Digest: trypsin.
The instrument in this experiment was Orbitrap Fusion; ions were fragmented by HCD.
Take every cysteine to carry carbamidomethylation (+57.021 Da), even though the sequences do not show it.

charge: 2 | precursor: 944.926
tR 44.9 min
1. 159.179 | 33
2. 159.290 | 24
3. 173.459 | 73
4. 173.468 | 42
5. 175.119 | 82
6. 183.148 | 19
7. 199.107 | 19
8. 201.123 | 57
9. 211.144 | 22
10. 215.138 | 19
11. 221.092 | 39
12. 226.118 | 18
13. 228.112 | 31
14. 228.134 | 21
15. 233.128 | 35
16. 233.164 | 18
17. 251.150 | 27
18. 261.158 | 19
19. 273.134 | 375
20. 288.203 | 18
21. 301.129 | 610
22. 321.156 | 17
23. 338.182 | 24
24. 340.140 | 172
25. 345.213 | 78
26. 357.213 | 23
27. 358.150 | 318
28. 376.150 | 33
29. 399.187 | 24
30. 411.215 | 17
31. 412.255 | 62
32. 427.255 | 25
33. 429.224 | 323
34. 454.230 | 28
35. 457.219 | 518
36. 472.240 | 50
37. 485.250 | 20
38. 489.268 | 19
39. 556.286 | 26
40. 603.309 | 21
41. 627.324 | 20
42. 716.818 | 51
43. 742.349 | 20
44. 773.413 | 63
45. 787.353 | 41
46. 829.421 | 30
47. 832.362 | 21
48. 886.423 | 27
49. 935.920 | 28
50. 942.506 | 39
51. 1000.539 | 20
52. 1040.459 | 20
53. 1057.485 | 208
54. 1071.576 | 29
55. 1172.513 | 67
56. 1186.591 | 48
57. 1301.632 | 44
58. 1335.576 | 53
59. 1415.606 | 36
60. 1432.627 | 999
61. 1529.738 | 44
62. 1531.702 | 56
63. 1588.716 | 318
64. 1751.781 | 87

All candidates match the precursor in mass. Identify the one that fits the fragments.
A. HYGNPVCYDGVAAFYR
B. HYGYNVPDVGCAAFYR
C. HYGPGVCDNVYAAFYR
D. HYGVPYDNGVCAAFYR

(D)

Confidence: secure
Fragment annotation: y1 (175.119) | y2 (338.182) | y3 (485.250) | y4 (556.286) | y5 (627.324) | y6 (787.353) | y7 (886.423) | y9 (1057.485) | y10 (1172.513) | y11 (1335.576) | y12 (1432.627) | y12^2 (716.818) | y13 (1531.702) | y14 (1588.716) | y15 (1751.781) | b2 (301.129) | b3 (358.150) | b4 (457.219) | b7 (832.362) | y2-NH3 (321.156) | y9-NH3 (1040.459) | y12-NH3 (1415.606) | b3-H2O (340.140) | a2 (273.134) | a4 (429.224) | precursor-H2O^2 (935.920) | internal YG (221.092) | internal PYD (376.150)
Looks chimeric with: DLKDLDDANIGLNGSPTK (2+, m/z 943.48): y3 (345.213) | b3 (357.213) | b4 (472.240) | y5 (489.268) | y6 (603.309) | y8 (773.413) | y10 (1000.539) | y11 (1071.576) | y13 (1301.632) | y15 (1529.738)